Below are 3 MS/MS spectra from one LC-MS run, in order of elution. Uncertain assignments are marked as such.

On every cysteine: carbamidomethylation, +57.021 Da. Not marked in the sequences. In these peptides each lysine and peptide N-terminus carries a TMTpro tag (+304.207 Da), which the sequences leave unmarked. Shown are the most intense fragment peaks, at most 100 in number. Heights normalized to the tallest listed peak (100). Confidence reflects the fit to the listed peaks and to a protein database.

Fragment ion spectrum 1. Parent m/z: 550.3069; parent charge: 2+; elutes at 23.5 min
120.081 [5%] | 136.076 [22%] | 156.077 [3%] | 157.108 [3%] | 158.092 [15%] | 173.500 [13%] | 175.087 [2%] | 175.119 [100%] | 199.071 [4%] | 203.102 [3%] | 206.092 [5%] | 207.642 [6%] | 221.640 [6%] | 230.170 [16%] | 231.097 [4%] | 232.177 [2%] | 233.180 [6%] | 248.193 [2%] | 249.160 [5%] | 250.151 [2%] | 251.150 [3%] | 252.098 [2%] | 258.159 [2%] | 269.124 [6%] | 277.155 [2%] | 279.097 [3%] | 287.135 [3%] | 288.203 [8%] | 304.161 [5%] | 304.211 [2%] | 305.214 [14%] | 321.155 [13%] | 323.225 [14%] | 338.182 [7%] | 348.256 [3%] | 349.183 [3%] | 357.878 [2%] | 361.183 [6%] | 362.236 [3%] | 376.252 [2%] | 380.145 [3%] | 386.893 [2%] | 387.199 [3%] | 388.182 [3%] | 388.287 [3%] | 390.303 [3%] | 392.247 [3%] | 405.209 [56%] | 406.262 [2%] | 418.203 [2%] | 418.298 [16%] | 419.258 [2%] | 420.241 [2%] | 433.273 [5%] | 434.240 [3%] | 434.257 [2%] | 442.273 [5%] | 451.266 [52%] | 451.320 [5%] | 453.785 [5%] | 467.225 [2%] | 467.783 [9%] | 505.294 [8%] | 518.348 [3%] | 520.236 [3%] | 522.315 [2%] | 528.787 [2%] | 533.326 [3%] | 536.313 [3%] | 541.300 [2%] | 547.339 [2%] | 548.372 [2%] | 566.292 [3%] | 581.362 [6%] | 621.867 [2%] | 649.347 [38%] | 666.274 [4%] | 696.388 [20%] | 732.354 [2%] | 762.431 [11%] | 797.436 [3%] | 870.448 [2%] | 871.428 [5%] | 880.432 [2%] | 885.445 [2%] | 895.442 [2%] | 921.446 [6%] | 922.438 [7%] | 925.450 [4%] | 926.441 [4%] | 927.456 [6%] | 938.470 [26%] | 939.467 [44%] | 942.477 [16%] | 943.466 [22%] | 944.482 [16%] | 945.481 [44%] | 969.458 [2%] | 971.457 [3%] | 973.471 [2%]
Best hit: GATDLYR, favoured
Neutral mass: 1098.599 Da
Annotation: 136.076 -> Imm-Y | 157.108 -> y1-H2O | 158.092 -> y1-NH3 | 175.119 -> y1 | 305.214 -> whole tag | 321.155 -> y2-NH3 | 338.182 -> y2 | 361.183 -> y6-NH3^2 | 362.236 -> b1 | 433.273 -> b2 | 434.240 -> y3-NH3 | 451.266 -> y3 | 541.300 -> prec-H2O^2 | 566.292 -> y4 | 649.347 -> b4 | 762.431 -> b5

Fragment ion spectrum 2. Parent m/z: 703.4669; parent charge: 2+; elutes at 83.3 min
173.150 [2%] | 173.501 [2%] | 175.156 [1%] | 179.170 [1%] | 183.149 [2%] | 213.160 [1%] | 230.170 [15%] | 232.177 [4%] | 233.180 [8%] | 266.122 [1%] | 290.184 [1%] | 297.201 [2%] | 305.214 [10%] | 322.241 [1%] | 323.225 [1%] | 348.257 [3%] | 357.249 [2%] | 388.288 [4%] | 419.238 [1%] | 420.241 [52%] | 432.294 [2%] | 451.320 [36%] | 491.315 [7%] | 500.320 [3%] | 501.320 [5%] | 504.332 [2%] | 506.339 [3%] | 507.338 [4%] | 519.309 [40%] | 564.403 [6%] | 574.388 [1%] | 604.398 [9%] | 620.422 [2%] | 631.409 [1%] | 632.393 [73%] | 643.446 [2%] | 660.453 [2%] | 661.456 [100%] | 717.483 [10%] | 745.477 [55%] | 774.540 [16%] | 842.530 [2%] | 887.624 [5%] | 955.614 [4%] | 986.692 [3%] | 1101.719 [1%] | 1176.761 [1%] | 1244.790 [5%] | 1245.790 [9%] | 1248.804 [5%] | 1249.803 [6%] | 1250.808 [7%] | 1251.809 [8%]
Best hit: DVLLPLK, probable
Elemental formula: C54[13C]14H118N10[15N]4O16
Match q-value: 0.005
Neutral mass: 1404.919 Da
Order not shown by the fragments: none
Annotation: 213.160 -> internal VL | 305.214 -> whole tag | 420.241 -> b1 | 451.320 -> y1 | 491.315 -> a2 | 519.309 -> b2 | 564.403 -> y2 | 604.398 -> a3 | 632.393 -> b3 | 643.446 -> y3-H2O | 661.456 -> y3 | 717.483 -> a4 | 745.477 -> b4 | 774.540 -> y4 | 842.530 -> b5 | 887.624 -> y5 | 955.614 -> b6 | 986.692 -> y6

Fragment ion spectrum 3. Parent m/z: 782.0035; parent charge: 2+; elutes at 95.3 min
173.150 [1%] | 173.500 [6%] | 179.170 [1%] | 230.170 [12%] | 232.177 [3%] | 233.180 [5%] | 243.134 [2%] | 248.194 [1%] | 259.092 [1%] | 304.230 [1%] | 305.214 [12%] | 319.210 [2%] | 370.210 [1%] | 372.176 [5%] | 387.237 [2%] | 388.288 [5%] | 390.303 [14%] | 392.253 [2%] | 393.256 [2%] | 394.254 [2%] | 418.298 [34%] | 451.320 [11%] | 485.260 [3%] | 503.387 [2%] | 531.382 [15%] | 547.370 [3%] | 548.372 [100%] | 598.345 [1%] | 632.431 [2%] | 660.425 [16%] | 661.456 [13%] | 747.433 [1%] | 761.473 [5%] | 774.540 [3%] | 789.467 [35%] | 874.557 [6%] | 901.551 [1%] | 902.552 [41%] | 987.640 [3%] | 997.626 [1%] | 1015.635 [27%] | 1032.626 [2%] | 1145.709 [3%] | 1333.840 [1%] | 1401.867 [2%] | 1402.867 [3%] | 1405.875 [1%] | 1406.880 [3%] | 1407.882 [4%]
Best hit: IIIEELPK, uncertain
Neutral mass: 1561.992 Da
Annotation: 243.134 -> internal IE | 259.092 -> internal EE | 305.214 -> whole tag | 372.176 -> internal IEE | 387.237 -> y4-NH3^2 | 390.303 -> a1 | 418.298 -> b1 | 451.320 -> y1 | 485.260 -> internal IIEE | 503.387 -> a2 | 531.382 -> b2 | 548.372 -> y2 | 661.456 -> y3 | 874.557 -> a5 | 902.552 -> b5 | 987.640 -> a6 | 997.626 -> b6-H2O | 1015.635 -> b6 | 1032.626 -> y6 | 1145.709 -> y7

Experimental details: Organism: Rattus norvegicus. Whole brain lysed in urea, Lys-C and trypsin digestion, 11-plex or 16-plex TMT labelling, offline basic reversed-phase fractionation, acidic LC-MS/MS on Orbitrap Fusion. Sample conditions: material: whole brain. Peptides were produced with trypsin as the protease. Fragment spectra were generated by HCD and measured on Orbitrap Fusion.